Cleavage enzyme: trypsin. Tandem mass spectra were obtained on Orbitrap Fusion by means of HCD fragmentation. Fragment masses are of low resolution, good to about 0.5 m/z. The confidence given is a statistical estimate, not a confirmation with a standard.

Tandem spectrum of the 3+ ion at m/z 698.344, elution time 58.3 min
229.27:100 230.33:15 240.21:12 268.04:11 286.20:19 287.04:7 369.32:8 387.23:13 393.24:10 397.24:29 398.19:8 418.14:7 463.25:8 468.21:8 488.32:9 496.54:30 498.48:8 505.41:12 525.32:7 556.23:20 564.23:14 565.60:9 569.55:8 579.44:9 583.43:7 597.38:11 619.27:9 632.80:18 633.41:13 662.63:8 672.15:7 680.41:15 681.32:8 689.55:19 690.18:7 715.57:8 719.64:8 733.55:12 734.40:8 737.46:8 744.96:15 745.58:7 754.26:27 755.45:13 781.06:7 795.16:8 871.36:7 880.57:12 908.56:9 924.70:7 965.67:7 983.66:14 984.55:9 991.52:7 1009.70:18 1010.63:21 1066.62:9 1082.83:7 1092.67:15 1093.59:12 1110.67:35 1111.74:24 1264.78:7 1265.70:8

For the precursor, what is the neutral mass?
2092.010 Da, which is the difference m/z − 1.00728 multiplied by 3.

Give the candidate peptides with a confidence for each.
TPGHPENFETPGIEVTTGPL
Reliability: firm, 99%
Other possibilities: none found

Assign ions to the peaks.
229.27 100 y2
230.33 15 n/a
240.21 12 n/a
268.04 11 n/a
286.20 19 y3
287.04 7 n/a
369.32 8 y4-18
387.23 13 y4
393.24 10 b4
397.24 29 n/a
398.19 8 n/a
418.14 7 n/a
463.25 8 n/a
468.21 8 n/a
488.32 9 y5
496.54 30 n/a
498.48 8 n/a
505.41 12 b9(2+)
525.32 7 n/a
556.23 20 b10(2+)
564.23 14 n/a
565.60 9 n/a
569.55 8 y6-18
579.44 9 n/a
583.43 7 n/a
597.38 11 n/a
619.27 9 b6
632.80 18 b12(2+)
633.41 13 n/a
662.63 8 n/a
672.15 7 y13-18(2+)
680.41 15 b13-18(2+)
681.32 8 n/a
689.55 19 b13(2+)
690.18 7 n/a
715.57 8 n/a
719.64 8 n/a
733.55 12 b7
734.40 8 n/a
737.46 8 n/a
744.96 15 b14-18(2+)
745.58 7 n/a
754.26 27 b14(2+)
755.45 13 n/a
781.06 7 n/a
795.16 8 n/a
871.36 7 n/a
880.57 12 b8
908.56 9 n/a
924.70 7 n/a
965.67 7 y10-18
983.66 14 y10
984.55 9 y10 13C
991.52 7 b9-18
1009.70 18 b9
1010.63 21 n/a
1066.62 9 n/a
1082.83 7 n/a
1092.67 15 b10-18
1093.59 12 b10-18 13C
1110.67 35 b10
1111.74 24 b10 13C
1264.78 7 b12
1265.70 8 n/a

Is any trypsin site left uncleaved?
None present.

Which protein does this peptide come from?
Transketolase-1, chloroplastic (TKL-1, Q8RWV0), residues 175 to 194; the same sequence is also encoded elsewhere (other genes: 1).

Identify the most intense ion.
The peak at m/z 229.27 is y2: the last 2 residues (PL), charge 1+.

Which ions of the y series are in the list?
y2, y3, y4, y5 and y10.